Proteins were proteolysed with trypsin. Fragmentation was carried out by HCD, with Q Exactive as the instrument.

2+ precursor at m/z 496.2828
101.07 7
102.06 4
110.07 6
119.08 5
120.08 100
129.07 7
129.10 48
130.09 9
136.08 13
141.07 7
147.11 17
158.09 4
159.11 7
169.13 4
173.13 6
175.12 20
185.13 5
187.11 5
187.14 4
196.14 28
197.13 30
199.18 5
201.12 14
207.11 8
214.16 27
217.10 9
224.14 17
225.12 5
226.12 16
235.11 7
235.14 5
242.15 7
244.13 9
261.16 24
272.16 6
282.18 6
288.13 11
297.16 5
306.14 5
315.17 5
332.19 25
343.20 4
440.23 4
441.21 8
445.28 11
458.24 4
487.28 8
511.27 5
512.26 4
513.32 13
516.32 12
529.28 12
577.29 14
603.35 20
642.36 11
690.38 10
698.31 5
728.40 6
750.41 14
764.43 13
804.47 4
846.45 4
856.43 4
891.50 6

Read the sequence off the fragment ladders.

The uncharged mass of the precursor at m/z 496.2828 (2+) is 990.551 Da.

y series, C-terminal residue first, counted from water plus a proton (19.018):
y1 147.11: +128.09 = K
y2 261.16: +114.05 = N
y3 332.19: +71.03 = A
y4 445.28: +113.09 = L/I
y5 516.32: +71.04 = A
y6 603.35: +87.03 = S
y7 750.41: +147.06 = F
Mass difference, last y ion to MH+: 241.15 = a gap that fits L/I + Q (order open)

Putting the steps together: <gap 241.15>FSALANK. This is not a full sequence. Any L could be I.

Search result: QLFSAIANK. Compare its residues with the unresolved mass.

QL weighs 241.143, for the gap of 241.15.
The whole peptide comes to 990.550 Da, against 990.551 measured.

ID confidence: confident, 99%
Ions assigned:
- a1, 101.07
- immonium F, 120.08
- y1-H2O, 129.10
- y1-NH3, 130.09
- y1, 147.11
- internal AI, 185.13
- internal FS-CO, 207.11
- a2, 214.16
- internal FS-H2O, 217.10
- b2-H2O, 224.14
- b2-NH3, 225.12
- internal FS, 235.11
- b2, 242.15
- y2-NH3, 244.13
- y2, 261.16
- internal SAI, 272.16
- internal FSA-H2O, 288.13
- internal FSA, 306.14
- y3-NH3, 315.17
- y3, 332.19
- internal SAIA, 343.20
- y4, 445.28
- b4-H2O, 458.24
- prec-H2O 2+, 487.28
- y5, 516.32
- b5-H2O, 529.28
- y6, 603.35
- b6-H2O, 642.36
- y7, 750.41